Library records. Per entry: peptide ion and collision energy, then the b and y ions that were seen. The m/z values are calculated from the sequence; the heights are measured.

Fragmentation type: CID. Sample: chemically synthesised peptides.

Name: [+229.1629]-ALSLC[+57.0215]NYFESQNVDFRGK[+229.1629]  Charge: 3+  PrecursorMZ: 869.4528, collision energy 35
* 301.207;15 "b1"
* 368.737;100 "y4^2"
* 376.276;28 "y1"
* 414.291;15 "b2"
* 426.250;2 "y5^2"
* 433.297;23 "y2"
* 501.323;15 "b3"
* 532.806;9 "y7^2"
* 589.398;6 "y3"
* 596.835;9 "y8^2"
* 614.407;13 "b4"
* 640.351;53 "y9^2"
* 704.873;13 "y10^2"
* 736.467;21 "y4"
* 774.438;15 "b5"
* 778.407;19 "y11^2"
* 851.494;51 "y5"
* 859.939;26 "y12^2"
* 888.481;15 "b6"
* 916.960;9 "y13^2"
* 996.975;32 "y14^2"
* 1051.544;23 "b7"
* 1053.517;13 "y15^2"
* 1064.605;11 "y7"
* 1087.531;19 "b16^2"
* 1097.033;40 "y16^2"
* 1116.041;4 "b17^2"
* 1153.575;40 "y17^2"
* 1192.664;6 "y8"
* 1198.613;13 "b8"
* 1279.696;4 "y9"
* 1327.655;23 "b9"
* 1408.738;9 "y10"
* 1414.687;4 "b10"
* 1542.746;4 "b11"
* 1555.807;2 "y11"
* 1870.884;30 "b14"

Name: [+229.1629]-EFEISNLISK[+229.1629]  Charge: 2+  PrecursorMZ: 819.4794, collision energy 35
* 359.213;31 "b1"
* 376.276;22 "y1"
* 445.779;2 "y6^2"
* 463.308;72 "y2"
* 506.281;23 "b2"
* 576.392;50 "y3"
* 635.324;100 "b3"
* 689.476;30 "y4"
* 748.408;58 "b4"
* 803.519;29 "y5"
* 835.440;16 "b5"
* 890.551;81 "y6"
* 949.483;32 "b6"
* 1003.635;66 "y7"
* 1062.567;57 "b7"
* 1132.677;26 "y8"
* 1175.651;54 "b8"
* 1262.683;15 "b9"
* 1279.746;44 "y9"

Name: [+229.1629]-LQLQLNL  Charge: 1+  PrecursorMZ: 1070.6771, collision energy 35
* 343.254;5 "b1"
* 471.313;29 "b2"
* 584.397;23 "b3"
* 600.372;1 "y5"
* 712.456;100 "b4"
* 728.430;2 "y6"
* 825.540;97 "b5"
* 939.582;83 "b6"

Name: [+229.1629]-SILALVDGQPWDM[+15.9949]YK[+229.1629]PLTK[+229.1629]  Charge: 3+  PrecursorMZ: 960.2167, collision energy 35
* 376.276;13 "y1"
* 430.286;13 "b2"
* 477.323;7 "y2"
* 522.863;7 "y5^2"
* 543.370;27 "b3"
* 604.394;13 "y6^2"
* 614.407;40 "b4"
* 677.912;60 "y7^2"
* 687.460;73 "y4"
* 727.492;40 "b5"
* 735.426;7 "y8^2"
* 826.560;33 "b6"
* 828.465;20 "y9^2"
* 876.992;47 "y10^2"
* 941.021;7 "y11^2"
* 941.587;100 "b7"
* 969.532;47 "y12^2"
* 998.608;7 "b8"
* 1027.045;33 "y13^2"
* 1044.718;27 "y5"
* 1076.579;27 "y14^2"
* 1096.595;27 "b15^2"
* 1126.667;53 "b9"
* 1133.121;13 "y15^2"
* 1168.640;20 "y16^2"
* 1225.182;20 "y17^2"
* 1252.187;7 "b18^2"
* 1281.724;7 "y18^2"
* 1524.826;27 "b12"

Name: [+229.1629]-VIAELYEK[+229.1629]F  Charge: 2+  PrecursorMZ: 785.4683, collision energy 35
* 329.239;38 "b1"
* 442.323;31 "b2"
* 513.360;22 "b3"
* 523.344;36 "y2"
* 642.402;51 "b4"
* 652.387;20 "y3"
* 702.929;100 "b8^2"
* 755.486;36 "b5"
* 815.450;38 "y4"
* 918.550;20 "b6"
* 928.534;34 "y5"
* 1047.592;26 "b7"
* 1057.577;24 "y6"
* 1128.614;42 "y7"
* 1241.698;47 "y8"

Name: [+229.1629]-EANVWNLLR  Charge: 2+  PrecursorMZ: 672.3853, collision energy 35
* 288.203;4 "y2"
* 359.213;27 "b1"
* 401.287;7 "y3"
* 430.250;12 "b2"
* 515.330;8 "y4"
* 544.293;41 "b3"
* 643.361;100 "b4"
* 701.409;26 "y5"
* 800.478;15 "y6"
* 829.441;34 "b5"
* 914.521;25 "y7"
* 943.484;57 "b6"
* 985.558;59 "y8"
* 1056.568;50 "b7"
* 1169.652;33 "b8"